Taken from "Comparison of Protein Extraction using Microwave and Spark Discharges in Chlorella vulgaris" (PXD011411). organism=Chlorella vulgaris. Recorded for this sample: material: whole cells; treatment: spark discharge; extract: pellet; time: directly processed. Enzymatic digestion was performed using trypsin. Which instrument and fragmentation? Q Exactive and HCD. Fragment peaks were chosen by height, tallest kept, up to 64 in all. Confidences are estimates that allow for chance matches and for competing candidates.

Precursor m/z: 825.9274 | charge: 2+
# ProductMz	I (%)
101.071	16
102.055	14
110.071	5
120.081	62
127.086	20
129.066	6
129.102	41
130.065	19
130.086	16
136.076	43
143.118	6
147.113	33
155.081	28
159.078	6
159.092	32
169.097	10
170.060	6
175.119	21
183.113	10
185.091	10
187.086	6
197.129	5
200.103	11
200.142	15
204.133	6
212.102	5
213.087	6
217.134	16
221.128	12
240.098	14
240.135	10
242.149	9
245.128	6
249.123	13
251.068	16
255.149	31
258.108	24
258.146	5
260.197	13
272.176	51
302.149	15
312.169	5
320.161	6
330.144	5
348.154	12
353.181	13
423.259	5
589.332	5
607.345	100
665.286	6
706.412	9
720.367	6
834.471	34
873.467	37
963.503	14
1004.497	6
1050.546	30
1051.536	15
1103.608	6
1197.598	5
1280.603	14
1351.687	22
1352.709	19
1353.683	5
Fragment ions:
y1 +K	147.11
y2 +L	260.20
y3 +Y	423.26
y5 +PS	607.35
y6 +V	706.41
y8 +GA	834.47
y10 +SE	1050.55
y13 +GPF	1351.69
y1-H2O	129.10
y1-NH3	130.09
y5-H2O	589.33
a2	272.18
GA-CO internal	101.07
GP-CO internal	127.09
GA internal	129.07
GP internal	155.08
PS internal	185.09
VP internal	197.13
PF-CO internal	217.13
EGA-H2O internal	240.10
PF internal	245.13
EGA internal	258.11
GPF internal	302.15
PSY-H2O internal	330.14
PSY internal	348.15
E immonium	102.06
F immonium	120.08
Y immonium	136.08
W immonium	159.09
Possible sequences:
1. WLGPFSEGAVPSYLK | 99%
PTMs: none; Elemental formula: C80H115N17O21; Theoretical neutral mass: 1649.8453 Da; Explained intensity: 64%; Bond coverage: 8 of 14; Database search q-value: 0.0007; Source protein: Chlorophyll a-b binding protein, chloroplastic (D9Q98_002614, A0A9D4YZI8); Protein's organism: Chlorella vulgaris; Observed mass: 1649.840 Da